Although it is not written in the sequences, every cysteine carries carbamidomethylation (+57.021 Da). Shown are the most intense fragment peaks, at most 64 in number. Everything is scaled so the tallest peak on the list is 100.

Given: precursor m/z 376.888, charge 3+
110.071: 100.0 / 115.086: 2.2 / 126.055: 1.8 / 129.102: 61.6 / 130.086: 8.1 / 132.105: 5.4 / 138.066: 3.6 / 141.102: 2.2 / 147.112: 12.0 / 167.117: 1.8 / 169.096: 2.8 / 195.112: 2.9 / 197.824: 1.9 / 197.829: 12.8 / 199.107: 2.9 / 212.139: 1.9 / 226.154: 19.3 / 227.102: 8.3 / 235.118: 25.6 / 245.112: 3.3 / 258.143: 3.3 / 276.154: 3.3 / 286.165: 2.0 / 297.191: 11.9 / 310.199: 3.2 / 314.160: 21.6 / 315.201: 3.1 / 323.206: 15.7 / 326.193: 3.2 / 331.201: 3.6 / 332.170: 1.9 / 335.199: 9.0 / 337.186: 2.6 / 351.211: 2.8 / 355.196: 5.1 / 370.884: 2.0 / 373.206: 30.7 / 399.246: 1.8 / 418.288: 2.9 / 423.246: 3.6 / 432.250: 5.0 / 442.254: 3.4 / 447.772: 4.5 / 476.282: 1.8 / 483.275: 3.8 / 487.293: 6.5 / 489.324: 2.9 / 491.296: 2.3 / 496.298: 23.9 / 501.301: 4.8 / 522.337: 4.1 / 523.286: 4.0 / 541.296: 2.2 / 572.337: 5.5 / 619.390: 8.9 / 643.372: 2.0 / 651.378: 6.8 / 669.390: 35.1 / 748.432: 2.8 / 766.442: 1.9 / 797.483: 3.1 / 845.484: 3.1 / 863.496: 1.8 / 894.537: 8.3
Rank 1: HPPKPAKPEK
Confidence in the match: secure, 99%
Other possibilities: none found
Mods: none
Calculated mass: 1127.6451 Da
Explained intensity: 86%
Cleavages seen: 9 of 9
Protein: ATP-binding cassette sub-family F member 1 (ABCF1, Q8NE71)
Protein positions: 149-158
Measured neutral mass: 1127.642 Da
Order not fixed by the main ion series: none
Explained peaks: {"147.112": "y1+", "276.154": "y2+", "373.206": "y3+", "501.301": "y4+", "572.337": "y5+", "669.390": "y6+", "335.199": "y6++", "797.483": "y7+", "399.246": "y7++", "894.537": "y8+", "447.772": "y8++", "496.298": "y9++", "331.201": "y9+++", "235.118": "b2+", "332.170": "b3+", "129.102": "y1-H2O+", "130.086": "y1-NH3+", "258.143": "y2-H2O+", "355.196": "y3-H2O+", "651.378": "y6-H2O+", "326.193": "y6-H2O++", "487.293": "y9-H2O++", "314.160": "b3-H2O+", "442.254": "b4-H2O+", "370.884": "parent-H2O+++", "141.102": "internal PA-CO", "167.117": "internal PP-CO", "169.096": "internal PA", "195.112": "internal PP", "199.107": "internal PE-CO", "226.154": "internal PK", "227.102": "internal PE", "297.191": "internal KPA", "323.206": "internal PPK", "491.296": "internal PPKPA", "522.337": "internal PKPAK", "523.286": "internal PAKPE", "619.390": "internal PPKPAK", "110.071": "immonium H"}

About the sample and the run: This sample is of Homo sapiens origin. Experimental condition: strain: HEK293; material: cells; method: SILAC labelling; fraction: 11. The protease here was trypsin. Spectra were acquired by HCD fragmentation.